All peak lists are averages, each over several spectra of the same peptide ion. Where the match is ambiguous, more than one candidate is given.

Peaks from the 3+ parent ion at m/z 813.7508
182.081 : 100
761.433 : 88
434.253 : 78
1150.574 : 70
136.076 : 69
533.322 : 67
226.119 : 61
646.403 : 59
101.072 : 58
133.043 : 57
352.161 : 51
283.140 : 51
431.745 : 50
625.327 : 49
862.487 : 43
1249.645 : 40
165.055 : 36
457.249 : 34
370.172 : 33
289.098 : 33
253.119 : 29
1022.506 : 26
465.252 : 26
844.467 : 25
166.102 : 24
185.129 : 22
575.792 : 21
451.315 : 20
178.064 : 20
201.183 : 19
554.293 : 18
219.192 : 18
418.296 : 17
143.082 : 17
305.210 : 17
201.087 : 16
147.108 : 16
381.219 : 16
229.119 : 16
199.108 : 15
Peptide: (itraq8)-EVLDTC(cam)QVIAEAPQGSIAAY
Chance of being right: 99%
Mods: an iTRAQ 8-plex tag on the N-terminus and carbamidomethylation on C6
Calculated mass: 2438.2306 Da
Matched intensity: 72%
Bond coverage: 10 of 19
Protein: Phosphoenolpyruvate carboxylase (ppc, P00864)
Position in protein: 453-472
Fragment annotation:
101.07  immonium Q
133.04  immonium C(cam)
136.08  immonium Y
143.08  int(AA)
182.08  y1+
185.13  int(IA)
201.09  int(AE)
226.12  int(PQ)
229.12  int(LD)
253.12  y2+
283.14  int(PQG)
289.10  int(C(cam)Q)
305.21  intact tag
370.17  int(PQGS)
434.25  b1+
533.32  b2+
554.29  int(PQGSIA)
646.40  b3+
761.43  b4+
844.47  b5-H2O+
862.49  b5+
1022.51  b6+
1150.57  b7+
1249.65  b8+

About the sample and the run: Organism(s): Escherichia coli. Fragmentation = HCD.